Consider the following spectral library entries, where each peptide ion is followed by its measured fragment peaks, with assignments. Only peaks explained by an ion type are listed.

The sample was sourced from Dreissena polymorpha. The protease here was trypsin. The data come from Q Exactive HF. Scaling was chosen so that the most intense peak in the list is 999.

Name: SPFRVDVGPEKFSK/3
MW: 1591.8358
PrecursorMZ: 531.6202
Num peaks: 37
120.0809 307 F immonium
127.0870 228 GP-CO internal
129.1024 999 y1-H2O
130.0864 214 y1-NH3
147.1130 237 y1
155.0812 106 GP internal
157.0971 326 a2
185.0924 123 b2
199.1076 108 PE-CO internal
216.1346 101 y2-H2O
227.1025 118 PE internal
234.1452 164 y2
254.1503 59 VGP internal
284.1228 103 GPE internal
351.6810 191 b6^2
355.1959 113 PEK internal
359.2006 91 y6-H2O^2
368.2050 287 y6^2
381.2144 224 y3
396.7162 213 y7^2
488.2575 85 b4
502.6099 122 y13^3
509.3090 142 y4
518.2719 212 FRVD internal
615.3256 254 PFRVD internal
620.3413 99 y5-H2O
638.3544 139 y5
671.3448 58 b12-H2O^2
702.3564 819 b6
704.8802 213 y12^2
714.3943 69 PFRVDV internal
735.4054 235 y6
753.4026 71 y13^2
774.4088 60 y7-H2O
792.4238 247 y7
830.4492 37 a8
858.4439 235 b8
Estimated probability: 99%